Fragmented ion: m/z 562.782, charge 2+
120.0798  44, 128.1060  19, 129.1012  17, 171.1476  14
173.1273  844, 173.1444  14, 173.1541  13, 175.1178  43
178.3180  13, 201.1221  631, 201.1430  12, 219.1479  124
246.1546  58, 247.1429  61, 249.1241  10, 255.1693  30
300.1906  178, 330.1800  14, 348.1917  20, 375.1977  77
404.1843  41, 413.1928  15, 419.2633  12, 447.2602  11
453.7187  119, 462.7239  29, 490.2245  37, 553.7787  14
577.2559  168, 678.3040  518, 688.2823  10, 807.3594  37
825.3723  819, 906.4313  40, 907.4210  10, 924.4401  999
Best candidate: TVVFTSDEAR (99%)
Elemental formula: C48H77N13O18 | Theoretical neutral mass: 1123.5510 Da | Share of listed intensity explained: 97% | Backbone bonds with an ion: 8 of 9 | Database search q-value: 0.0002
Fragment ions: 924.4401 is y8; 173.1273 is a2; 825.3723 is y7; 201.1221 is b2; 678.3040 is y6; 300.1906 is b3; 577.2559 is y5; 219.1479 is int. VF-CO; 453.7187 is y8-H2O 2+; 375.1977 is y3; 247.1429 is int. VF; 246.1546 is y2; 120.0798 is Imm-F; 175.1178 is y1; 404.1843 is y7-H2O 2+; 906.4313 is y8-H2O; 490.2245 is y4; 807.3594 is y7-H2O; 462.7239 is y8 2+; 348.1917 is int. VFT; 413.1928 is y7 2+; 553.7787 is precursor-H2O 2+; 330.1800 is int. VFT-H2O; 419.2633 is a4; 447.2602 is b4; 907.4210 is y8-NH3; 249.1241 is int. FT

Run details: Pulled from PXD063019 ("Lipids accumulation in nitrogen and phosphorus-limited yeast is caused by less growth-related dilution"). Species in the dataset: Yarrowia lipolytica and Rhodotorula toruloides. Sample conditions: strain: IFO0880; material: cells; method: label-free data-dependent acquisition, Orbitrap Fusion Lumos. Protease used: trypsin. Precursor fragmentation: HCD.